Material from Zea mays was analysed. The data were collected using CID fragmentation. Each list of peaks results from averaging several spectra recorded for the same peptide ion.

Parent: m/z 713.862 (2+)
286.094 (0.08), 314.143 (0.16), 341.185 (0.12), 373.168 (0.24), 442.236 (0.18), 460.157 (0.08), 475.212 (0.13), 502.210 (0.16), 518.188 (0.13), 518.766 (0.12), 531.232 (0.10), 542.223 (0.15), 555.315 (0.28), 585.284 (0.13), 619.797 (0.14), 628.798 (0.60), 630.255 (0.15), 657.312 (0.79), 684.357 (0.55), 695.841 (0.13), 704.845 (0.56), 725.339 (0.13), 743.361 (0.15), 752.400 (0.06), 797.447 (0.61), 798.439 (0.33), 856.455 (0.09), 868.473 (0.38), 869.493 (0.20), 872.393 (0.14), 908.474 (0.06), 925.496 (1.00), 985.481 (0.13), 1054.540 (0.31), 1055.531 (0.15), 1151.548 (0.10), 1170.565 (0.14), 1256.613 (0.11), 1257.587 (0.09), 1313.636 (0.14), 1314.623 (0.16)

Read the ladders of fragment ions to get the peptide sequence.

Precursor m/z 713.862 at 2+ works out to 1425.709 Da neutral mass.

In the y series, reading runs from the C-terminus and begins at water plus a proton (19.018):
y? 341.185: +322.167 = residues not identified by this step
y? 442.236: +101.051 = T
y? 555.315: +113.079 = L/I
y? 684.357: +129.042 = E
y? 797.447: +113.090 = L/I
y? 868.473: +71.026 = A
y? 925.496: +57.023 = G
y? 1054.540: +129.044 = E
y? 1256.613: +202.073 = perhaps A + M, or C + V, or D + S (order unknown)
y? 1313.636: +57.023 = G
Last y ion to MH+: 113.08 = L/I

The b-ion series, read from the N-terminus, with a start of 1.007 (one proton):
b? 373.168: +372.161 = a gap consistent with W + W
b? 502.210: +129.042 = E
b? 630.255: +128.045 = perhaps Q, or A + G (order unknown)
b? 872.393: +242.138 = perhaps E + L/I, or K + N (order unknown)
b? 985.481: +113.088 = L/I

From these steps alone: LG[202.073]EGALELT[322.167]. Any L could be I.

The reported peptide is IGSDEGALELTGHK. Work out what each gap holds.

SD accounts for the 202.073 gap (calc. 202.059).
GHK accounts for the 322.167 gap (calc. 322.175).
Peptide mass: 1425.710 Da (calculated).

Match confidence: 99%
Peak annotations: 341.185: y(3), 373.168: b(4), 442.236: y(4), 502.210: b(5), 518.766: y(10)-H2O++, 555.315: y(5), 585.284: y(11)++, 619.797: y(12)-H2O++, 628.798: y(12)++, 630.255: b(7), 657.312: y(13)++, 684.357: y(6), 704.845: parent-H2O++, 725.339: b(8)-H2O, 743.361: b(8), 797.447: y(7), 798.439: y(7) iso1, 868.473: y(8), 872.393: b(9), 908.474: y(9)-NH3, 925.496: y(9), 985.481: b(10), 1054.540: y(10), 1055.531: y(10) iso1, 1151.548: y(11)-H2O, 1256.613: y(12), 1313.636: y(13), 1314.623: y(13) iso1